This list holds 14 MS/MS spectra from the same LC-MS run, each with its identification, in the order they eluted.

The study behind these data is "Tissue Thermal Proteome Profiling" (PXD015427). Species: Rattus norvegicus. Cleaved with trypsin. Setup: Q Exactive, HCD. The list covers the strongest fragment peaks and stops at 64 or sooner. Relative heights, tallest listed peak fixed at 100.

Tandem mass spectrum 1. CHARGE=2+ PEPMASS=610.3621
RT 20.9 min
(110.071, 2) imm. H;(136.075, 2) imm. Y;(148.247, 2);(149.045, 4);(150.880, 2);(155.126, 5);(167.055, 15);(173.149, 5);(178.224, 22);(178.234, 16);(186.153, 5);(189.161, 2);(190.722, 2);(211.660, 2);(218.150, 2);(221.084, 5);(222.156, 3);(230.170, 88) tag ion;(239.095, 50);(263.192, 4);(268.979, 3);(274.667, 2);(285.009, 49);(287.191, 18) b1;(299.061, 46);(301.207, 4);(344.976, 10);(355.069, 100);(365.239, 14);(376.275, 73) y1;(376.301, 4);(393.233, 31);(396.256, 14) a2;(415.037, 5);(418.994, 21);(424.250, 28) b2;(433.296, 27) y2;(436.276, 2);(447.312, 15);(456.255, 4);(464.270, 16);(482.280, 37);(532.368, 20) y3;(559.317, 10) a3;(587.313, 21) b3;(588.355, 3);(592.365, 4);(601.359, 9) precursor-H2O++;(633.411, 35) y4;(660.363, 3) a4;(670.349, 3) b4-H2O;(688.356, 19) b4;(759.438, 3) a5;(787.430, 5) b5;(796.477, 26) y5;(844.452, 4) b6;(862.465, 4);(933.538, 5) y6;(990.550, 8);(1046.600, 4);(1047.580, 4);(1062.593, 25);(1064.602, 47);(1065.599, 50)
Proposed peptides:
1) (+229.16)-GHYTVGK(+229.16) | 0.99
Monoisotopic mass: 1218.7127 Da
Intensity explained: 39%

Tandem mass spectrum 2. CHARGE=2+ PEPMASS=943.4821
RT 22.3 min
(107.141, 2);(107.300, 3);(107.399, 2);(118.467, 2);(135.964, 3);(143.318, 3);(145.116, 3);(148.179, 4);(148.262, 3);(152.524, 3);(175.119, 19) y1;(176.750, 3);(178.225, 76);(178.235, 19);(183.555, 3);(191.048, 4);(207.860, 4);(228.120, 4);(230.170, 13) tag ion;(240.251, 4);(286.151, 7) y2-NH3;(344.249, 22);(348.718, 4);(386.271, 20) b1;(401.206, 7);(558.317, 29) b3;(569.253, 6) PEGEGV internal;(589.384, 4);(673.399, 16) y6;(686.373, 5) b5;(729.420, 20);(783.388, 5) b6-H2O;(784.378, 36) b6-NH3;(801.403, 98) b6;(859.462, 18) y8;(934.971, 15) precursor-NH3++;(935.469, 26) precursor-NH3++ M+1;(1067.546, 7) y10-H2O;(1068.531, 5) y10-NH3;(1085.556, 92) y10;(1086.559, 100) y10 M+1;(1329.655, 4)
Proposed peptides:
1) (+229.16)-RGDGADPEGEGVTLQR | 0.90
Monoisotopic mass: 1884.9493 Da
Intensity explained: 71%

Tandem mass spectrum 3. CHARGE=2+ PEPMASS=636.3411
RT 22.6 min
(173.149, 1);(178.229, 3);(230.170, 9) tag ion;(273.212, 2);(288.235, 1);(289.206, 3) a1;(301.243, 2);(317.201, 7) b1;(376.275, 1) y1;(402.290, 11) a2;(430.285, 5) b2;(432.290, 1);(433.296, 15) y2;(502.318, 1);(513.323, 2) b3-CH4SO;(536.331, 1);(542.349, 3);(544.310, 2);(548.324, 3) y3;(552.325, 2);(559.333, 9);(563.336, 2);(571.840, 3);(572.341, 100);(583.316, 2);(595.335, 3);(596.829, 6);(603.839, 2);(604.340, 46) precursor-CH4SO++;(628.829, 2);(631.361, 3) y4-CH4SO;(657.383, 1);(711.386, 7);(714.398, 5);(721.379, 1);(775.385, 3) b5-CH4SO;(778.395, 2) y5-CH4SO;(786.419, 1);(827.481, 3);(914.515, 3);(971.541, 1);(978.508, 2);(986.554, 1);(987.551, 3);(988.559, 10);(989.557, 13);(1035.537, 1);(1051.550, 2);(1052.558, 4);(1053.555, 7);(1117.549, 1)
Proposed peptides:
1) (+229.16)-SIM(+15.99)M(+15.99)DGK(+229.16) | 0.90
Monoisotopic mass: 1270.6667 Da
Intensity explained: 34%

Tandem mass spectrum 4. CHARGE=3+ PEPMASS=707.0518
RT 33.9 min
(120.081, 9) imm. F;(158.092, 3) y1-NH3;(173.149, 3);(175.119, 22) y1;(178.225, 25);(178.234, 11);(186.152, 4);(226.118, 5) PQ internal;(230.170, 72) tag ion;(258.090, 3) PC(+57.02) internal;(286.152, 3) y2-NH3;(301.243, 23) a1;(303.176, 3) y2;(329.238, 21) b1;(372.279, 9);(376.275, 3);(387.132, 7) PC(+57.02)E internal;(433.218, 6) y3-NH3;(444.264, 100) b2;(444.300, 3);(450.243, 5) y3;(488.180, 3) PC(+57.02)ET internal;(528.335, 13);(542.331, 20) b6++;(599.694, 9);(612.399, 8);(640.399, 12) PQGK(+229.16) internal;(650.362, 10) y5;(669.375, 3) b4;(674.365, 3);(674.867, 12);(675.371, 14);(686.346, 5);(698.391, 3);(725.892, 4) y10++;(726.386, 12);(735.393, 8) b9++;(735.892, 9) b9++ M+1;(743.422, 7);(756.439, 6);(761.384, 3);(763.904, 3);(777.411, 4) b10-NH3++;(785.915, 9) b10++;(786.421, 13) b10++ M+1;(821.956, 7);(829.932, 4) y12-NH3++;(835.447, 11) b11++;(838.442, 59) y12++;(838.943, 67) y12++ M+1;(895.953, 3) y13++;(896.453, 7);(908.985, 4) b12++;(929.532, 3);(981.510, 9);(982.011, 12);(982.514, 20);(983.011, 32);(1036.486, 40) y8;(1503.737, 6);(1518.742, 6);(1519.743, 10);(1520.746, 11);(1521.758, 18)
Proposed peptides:
1) (+229.16)-VDPQGK(+229.16)PC(+57.02)ETVFQR | 0.99
Monoisotopic mass: 2118.1298 Da
Intensity explained: 65%

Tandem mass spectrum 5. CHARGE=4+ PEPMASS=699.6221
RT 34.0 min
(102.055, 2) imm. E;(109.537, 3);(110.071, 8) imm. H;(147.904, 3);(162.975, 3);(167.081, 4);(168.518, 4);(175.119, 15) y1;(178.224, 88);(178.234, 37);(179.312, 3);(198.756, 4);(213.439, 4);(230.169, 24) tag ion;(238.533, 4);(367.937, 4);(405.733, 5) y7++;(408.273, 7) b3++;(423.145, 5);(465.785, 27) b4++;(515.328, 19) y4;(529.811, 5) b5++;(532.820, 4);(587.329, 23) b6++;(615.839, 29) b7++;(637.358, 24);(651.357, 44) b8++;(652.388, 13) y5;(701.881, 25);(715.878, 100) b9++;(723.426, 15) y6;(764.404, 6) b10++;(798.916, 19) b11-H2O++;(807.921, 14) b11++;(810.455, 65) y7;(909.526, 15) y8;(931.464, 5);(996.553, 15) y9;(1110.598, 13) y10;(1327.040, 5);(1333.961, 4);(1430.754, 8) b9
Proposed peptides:
1) (+229.16)-LK(+229.16)DDQDGAEPSANSVSAHNLLR | 0.99
Monoisotopic mass: 2794.4615 Da
Intensity explained: 68%

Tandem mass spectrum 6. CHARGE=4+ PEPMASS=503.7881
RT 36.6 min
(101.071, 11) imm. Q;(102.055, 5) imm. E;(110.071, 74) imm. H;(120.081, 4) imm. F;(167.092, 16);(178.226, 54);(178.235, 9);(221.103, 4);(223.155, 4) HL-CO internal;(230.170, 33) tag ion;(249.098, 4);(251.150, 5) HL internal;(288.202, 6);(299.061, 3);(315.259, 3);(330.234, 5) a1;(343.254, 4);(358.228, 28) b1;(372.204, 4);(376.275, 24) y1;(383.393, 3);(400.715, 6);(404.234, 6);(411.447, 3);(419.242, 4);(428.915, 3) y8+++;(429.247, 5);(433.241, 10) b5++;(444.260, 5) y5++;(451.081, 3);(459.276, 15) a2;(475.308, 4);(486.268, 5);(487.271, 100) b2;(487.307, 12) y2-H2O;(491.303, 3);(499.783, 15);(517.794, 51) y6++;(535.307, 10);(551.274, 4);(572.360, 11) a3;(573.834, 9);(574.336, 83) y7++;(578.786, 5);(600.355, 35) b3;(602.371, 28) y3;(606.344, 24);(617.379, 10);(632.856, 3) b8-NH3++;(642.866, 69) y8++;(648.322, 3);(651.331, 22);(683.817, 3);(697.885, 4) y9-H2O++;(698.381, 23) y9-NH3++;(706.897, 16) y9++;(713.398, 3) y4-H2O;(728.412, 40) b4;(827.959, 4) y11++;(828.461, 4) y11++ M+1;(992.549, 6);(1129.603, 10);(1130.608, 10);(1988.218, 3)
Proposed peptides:
1) (+229.16)-QEIQHLFREPEK(+229.16) | 0.99
Monoisotopic mass: 2011.1257 Da
Intensity explained: 72%

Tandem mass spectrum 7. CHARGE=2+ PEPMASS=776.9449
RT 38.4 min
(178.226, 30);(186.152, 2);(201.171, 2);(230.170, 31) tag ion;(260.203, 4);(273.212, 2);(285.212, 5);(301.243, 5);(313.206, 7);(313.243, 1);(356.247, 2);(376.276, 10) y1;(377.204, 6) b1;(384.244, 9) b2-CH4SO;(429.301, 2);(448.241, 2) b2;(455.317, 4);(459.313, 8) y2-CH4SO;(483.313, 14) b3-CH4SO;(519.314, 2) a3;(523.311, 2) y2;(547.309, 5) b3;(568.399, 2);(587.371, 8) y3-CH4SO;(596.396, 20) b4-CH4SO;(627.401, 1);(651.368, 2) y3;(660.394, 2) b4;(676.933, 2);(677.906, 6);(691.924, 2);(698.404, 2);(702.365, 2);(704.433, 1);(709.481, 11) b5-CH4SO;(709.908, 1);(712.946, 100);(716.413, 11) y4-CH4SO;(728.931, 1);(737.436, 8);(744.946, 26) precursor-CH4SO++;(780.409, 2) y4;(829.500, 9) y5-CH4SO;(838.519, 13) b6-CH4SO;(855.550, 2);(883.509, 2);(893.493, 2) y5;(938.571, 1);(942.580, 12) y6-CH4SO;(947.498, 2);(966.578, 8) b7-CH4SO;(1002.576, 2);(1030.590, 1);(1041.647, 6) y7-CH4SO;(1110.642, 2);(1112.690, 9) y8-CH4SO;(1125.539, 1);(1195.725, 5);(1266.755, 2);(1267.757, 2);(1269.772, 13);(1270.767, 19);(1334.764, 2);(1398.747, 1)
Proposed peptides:
1) (+229.16)-M(+15.99)AVLLEQM(+15.99)K(+229.16) | 0.90
Monoisotopic mass: 1551.8770 Da
Intensity explained: 47%

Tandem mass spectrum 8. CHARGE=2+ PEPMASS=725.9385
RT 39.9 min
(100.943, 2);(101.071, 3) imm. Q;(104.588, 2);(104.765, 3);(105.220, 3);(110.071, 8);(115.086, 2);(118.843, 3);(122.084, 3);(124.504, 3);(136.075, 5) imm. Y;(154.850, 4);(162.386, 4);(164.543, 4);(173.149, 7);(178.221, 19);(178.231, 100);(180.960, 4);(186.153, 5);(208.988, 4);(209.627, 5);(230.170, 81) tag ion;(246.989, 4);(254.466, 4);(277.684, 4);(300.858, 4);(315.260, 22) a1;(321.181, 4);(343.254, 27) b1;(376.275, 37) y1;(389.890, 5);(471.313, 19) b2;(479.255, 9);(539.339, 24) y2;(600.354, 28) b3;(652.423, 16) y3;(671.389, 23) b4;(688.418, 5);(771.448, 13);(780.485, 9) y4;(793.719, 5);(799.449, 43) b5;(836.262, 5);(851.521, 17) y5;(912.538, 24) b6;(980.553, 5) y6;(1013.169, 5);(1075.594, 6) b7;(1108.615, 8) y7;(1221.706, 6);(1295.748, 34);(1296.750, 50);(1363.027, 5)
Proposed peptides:
1) (+229.16)-LQEAQLYK(+229.16) | 0.99
Monoisotopic mass: 1449.8597 Da
Intensity explained: 54%

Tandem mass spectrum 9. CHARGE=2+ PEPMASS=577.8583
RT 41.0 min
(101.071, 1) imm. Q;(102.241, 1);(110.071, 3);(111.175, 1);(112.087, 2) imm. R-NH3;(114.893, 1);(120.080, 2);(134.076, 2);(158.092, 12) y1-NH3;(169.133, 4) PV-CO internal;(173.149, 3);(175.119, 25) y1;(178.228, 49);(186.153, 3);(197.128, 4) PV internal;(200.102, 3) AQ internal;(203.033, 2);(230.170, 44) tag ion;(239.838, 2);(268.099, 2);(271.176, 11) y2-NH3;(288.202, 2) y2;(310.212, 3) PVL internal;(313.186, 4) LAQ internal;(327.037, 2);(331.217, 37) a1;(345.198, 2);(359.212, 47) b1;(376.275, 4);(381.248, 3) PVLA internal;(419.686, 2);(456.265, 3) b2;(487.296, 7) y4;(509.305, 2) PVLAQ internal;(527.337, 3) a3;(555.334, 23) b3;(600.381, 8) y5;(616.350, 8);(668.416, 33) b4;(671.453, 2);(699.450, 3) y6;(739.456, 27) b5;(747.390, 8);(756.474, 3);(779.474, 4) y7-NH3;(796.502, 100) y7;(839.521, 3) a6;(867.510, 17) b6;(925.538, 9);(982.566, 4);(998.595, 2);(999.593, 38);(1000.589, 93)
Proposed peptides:
1) (+229.16)-EPVLAQLR | 0.99
Monoisotopic mass: 1153.7022 Da
Intensity explained: 63%

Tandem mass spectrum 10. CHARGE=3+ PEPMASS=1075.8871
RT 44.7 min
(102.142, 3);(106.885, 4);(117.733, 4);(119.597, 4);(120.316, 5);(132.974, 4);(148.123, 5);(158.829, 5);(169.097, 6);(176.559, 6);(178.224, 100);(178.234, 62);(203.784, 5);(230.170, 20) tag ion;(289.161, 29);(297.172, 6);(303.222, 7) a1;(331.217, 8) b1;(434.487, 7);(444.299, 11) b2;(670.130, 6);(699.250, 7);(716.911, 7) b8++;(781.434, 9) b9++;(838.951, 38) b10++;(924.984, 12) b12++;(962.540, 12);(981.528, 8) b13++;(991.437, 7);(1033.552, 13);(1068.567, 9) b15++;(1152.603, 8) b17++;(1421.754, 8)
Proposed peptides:
1) (+229.16)-TITSQWK(+229.16)EEDATLSSPAVVM(+15.99)PTM(+15.99)GR | 0.90
Monoisotopic mass: 3224.6463 Da
Intensity explained: 31%

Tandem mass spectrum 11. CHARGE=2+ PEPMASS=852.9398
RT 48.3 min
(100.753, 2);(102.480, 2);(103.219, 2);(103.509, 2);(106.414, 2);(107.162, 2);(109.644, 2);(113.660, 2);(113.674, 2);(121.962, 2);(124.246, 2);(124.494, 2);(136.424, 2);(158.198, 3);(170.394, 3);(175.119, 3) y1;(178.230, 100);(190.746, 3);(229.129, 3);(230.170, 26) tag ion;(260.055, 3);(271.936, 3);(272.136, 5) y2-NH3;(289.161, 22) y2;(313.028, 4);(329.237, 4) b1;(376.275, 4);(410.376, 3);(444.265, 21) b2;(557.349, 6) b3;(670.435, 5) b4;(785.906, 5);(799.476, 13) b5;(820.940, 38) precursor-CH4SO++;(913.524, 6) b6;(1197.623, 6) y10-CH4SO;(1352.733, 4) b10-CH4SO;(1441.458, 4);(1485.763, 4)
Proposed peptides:
1) (+229.16)-VDILENQLM(+15.99)DNR | 0.99
Monoisotopic mass: 1703.8715 Da
Intensity explained: 49%

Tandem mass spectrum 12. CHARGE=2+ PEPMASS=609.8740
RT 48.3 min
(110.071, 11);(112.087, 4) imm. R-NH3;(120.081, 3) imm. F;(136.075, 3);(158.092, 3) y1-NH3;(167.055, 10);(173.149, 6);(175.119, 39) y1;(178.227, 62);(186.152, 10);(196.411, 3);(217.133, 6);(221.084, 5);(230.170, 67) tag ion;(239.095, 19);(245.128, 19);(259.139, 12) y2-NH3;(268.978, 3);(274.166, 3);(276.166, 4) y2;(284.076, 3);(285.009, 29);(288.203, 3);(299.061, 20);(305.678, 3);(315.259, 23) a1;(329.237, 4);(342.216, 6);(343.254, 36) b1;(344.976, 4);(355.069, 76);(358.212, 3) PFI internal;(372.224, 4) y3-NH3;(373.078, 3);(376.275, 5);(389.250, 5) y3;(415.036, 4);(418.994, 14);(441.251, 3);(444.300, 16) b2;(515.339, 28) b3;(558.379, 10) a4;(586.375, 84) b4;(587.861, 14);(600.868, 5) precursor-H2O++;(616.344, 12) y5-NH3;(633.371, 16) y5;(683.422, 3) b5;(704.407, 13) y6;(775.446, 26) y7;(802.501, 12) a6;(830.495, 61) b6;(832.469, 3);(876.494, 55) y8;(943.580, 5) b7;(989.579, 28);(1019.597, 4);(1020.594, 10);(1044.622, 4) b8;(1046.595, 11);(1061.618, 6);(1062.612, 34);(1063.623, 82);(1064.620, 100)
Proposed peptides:
1) (+229.16)-LTAAPFITR | 0.99
Monoisotopic mass: 1217.7335 Da
Intensity explained: 47%

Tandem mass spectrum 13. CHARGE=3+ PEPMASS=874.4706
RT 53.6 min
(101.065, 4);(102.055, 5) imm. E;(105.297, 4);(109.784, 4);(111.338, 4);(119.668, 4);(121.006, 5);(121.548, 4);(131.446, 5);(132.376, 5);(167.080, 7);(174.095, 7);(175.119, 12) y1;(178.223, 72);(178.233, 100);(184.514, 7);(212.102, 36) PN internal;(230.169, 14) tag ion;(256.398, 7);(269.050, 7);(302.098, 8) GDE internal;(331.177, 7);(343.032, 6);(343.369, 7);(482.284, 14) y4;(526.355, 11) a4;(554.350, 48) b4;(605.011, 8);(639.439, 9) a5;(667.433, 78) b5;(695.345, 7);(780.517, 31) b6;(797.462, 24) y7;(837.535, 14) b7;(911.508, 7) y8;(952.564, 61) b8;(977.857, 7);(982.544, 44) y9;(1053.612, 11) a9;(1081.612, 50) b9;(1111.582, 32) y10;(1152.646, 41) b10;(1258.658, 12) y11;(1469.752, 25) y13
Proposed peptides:
1) (+229.16)-PGGLLLGDEAPNFEANTTIGHIR | 0.99
Monoisotopic mass: 2620.3812 Da
Intensity explained: 67%

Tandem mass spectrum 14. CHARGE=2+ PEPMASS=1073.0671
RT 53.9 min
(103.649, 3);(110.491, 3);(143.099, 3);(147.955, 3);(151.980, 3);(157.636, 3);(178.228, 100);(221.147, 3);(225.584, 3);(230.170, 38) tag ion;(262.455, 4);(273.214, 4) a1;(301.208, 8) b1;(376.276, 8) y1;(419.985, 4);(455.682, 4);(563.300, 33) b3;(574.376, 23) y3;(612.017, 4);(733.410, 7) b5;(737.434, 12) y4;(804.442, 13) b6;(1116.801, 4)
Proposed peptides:
1) (+229.16)-AFDLGATGVMTDYPTK(+229.16) | 0.90
Monoisotopic mass: 2144.1229 Da
Intensity explained: 50%